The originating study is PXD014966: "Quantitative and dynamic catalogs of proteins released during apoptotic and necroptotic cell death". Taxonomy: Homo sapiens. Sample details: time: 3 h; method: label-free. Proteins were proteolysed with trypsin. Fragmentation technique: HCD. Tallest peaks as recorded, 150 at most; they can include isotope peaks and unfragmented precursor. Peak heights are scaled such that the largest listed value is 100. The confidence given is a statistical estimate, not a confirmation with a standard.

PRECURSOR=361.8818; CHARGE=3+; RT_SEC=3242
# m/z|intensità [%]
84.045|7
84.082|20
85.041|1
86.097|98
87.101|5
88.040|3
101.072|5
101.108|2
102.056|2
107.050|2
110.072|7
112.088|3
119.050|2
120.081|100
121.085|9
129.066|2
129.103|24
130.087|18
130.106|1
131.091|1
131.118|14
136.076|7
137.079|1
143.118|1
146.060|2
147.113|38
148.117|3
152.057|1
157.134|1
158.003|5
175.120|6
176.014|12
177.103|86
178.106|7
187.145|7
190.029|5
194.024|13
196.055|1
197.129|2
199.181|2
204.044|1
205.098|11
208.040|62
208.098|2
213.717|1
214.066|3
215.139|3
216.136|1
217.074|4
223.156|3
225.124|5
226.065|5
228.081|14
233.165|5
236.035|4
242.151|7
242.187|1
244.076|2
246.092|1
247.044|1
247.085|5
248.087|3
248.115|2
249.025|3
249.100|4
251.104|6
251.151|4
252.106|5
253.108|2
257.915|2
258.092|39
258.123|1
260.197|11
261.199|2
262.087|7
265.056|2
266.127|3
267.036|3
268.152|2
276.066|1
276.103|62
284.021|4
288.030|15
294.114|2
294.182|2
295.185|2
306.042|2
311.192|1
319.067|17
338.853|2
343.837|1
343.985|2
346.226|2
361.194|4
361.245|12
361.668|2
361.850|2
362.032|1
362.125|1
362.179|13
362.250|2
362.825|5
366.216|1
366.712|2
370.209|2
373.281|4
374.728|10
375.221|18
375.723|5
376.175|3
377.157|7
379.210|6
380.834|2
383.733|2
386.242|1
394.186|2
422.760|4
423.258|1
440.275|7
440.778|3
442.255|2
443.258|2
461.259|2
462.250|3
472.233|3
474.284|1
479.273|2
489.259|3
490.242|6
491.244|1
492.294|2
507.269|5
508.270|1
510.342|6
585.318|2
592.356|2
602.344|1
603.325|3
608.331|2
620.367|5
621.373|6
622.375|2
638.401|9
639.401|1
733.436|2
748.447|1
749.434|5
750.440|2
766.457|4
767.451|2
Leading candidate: GFLQQHILK
Reliability: 99%
Also possible: none
Backbone bonds with an ion: 7 of 8
Protein: E3 ubiquitin-protein ligase RNF213 (RNF213, Q63HN8)
Taxon: Homo sapiens
Measured neutral mass: 1082.624 Da
Order taken from the database: G1-F2
Fragment ions: 120.08 is F immonium; 86.10 is L/I immonium; 177.10 is a2; 147.11 is y1; 129.10 is y1-H2O; 84.08 is K-NH3 immonium; 375.22 is y6-NH3++; 130.09 is y1-NH3; 260.20 is y2; 205.10 is b2; 121.09 is F immonium 13C; 638.40 is y5; 110.07 is H immonium; 84.05 is Q-NH3 immonium; 242.15 is int(LQ); 178.11 is a2 13C; 187.15 is y3++; 440.28 is y7++; 621.37 is y5-NH3; 510.34 is y4; 379.21 is int(QHI); 507.27 is int(LQQH); 101.07 is Q immonium; 749.43 is y6-NH3; 87.10 is L/I immonium 13C; 375.72 is y6-NH3++ 13C; 766.46 is y6; 251.15 is int(HI); 373.28 is y3; 148.12 is y1 13C; 440.78 is y7++ 13C; 266.13 is int(QH); 223.16 is int(HI-CO); 383.73 is y6++; 394.19 is int(QQH); 622.38 is y5-NH3 13C; 370.21 is int(LQQ); 492.29 is int(QHIL); 261.20 is y2 13C; 101.11 is K immonium; 750.44 is y6-NH3 13C; 131.09 is y1-NH3 13C; 508.27 is int(LQQH) 13C; 242.19 is y2-H2O; 639.40 is y5 13C; 130.11 is y1-H2O 13C; 311.19 is y5-NH3++